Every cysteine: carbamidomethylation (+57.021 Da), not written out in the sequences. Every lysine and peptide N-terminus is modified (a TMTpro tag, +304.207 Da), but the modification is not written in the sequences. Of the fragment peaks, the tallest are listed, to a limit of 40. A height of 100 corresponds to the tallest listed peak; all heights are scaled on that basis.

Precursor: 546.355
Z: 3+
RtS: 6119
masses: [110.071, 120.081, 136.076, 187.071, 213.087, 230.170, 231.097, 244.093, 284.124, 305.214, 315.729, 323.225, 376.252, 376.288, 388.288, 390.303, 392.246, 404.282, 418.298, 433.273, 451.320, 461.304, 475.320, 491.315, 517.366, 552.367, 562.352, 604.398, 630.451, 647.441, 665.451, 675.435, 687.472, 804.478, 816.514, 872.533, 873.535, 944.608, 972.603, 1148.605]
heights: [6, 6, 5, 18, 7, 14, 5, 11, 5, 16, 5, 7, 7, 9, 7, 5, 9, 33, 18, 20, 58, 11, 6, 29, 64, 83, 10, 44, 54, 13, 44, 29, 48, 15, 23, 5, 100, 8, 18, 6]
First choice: VLIGEGVLTK - tentative; or VLLGEGVLTK - tentative
These differ only by I and L, which have the same mass.
Neutral mass: 1636.043 Da
Peak annotations for the first candidate:
873.54  b6
552.37  y2
517.37  b2
451.32  y1
630.45  b3
687.47  b4
665.45  y3
404.28  b1
816.51  b5
187.07  internal GE
972.60  b7
305.21  intact tag
647.44  y3-H2O
244.09  internal GEG
376.29  a1
944.61  a7

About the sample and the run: The sample originates from Mus musculus. Recorded for this sample: material: chondrocytes; extract: total protein (unenriched); fraction: 06. The protease here was trypsin. For these measurements the instrument was Orbitrap Fusion Lumos.